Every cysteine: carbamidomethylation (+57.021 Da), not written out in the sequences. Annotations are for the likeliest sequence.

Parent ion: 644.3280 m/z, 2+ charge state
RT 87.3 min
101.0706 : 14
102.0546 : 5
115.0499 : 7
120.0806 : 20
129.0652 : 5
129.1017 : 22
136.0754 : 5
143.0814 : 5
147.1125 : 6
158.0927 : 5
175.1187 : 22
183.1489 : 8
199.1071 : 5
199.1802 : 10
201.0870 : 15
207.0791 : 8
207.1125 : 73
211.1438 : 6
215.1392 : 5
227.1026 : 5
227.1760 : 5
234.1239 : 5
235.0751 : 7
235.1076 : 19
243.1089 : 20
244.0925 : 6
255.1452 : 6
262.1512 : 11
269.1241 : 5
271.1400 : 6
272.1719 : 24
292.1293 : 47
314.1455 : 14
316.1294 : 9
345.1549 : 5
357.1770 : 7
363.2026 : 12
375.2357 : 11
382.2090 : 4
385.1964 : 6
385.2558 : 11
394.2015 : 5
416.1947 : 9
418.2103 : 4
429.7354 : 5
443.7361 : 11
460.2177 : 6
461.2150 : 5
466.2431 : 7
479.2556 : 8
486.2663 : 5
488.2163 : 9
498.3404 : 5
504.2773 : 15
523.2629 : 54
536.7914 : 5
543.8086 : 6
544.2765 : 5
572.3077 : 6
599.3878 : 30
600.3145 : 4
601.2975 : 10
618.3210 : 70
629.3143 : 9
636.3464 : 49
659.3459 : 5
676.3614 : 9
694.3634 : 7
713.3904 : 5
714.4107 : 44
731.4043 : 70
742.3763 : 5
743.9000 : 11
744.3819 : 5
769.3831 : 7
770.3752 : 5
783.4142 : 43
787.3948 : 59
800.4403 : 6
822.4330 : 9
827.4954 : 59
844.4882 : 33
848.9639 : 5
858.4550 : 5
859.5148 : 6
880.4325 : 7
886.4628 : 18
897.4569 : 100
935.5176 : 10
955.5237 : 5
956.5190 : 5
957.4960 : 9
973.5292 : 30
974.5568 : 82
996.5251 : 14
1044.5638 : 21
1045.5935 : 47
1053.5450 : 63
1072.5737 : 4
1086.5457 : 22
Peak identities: y1 +R (175.1187) | y4 +SGF (466.2431) | y5 +G (523.2629) | y6 +L (636.3464) | y7 +F (783.4142) | y8 +N (897.4569) | y9 +V (996.5251) | y10 +G (1053.5450) | b2 +SF (235.1076) | b3 +G (292.1293) | y1-NH3 (158.0927) | y8-NH3 (880.4325) | b5-NH3 (488.2163) | a2 (207.1125) | internal GVN (271.1400) | internal FGVN (418.2103) | imm F (120.0806)
Rank 1: SFGVNFLGSGFR, firm, 99%
Modified residues: none
Explained intensity: 32%
Protein: Translocation and assembly module TamB C-terminal domain-containing protein (KIW84_060839, A0A9D4W2I9)
Order not shown by the fragments: S1-F2, S9-F11
Probably mixed in: ASGLKDSQVAEILNEISR (3+), giving y2 (262.1512) | y3 (375.2357) | y4 (504.2773) | b6 (572.3077) | y5 (618.3210) | y6 (731.4043) | b8 (787.3948) | y7 (844.4882) | b9 (886.4628) | b10 (957.4960) | y8 (973.5292) | y9 (1044.5638) | b11 (1086.5457)

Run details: Sample from Lathyrus oleraceus. Conditions of this sample: material: chloroplast membrane fraction; extract: sucrose gradient membrane fraction, in-gel tryptic digest. Digest: trypsin. For these measurements the instrument was Orbitrap Eclipse.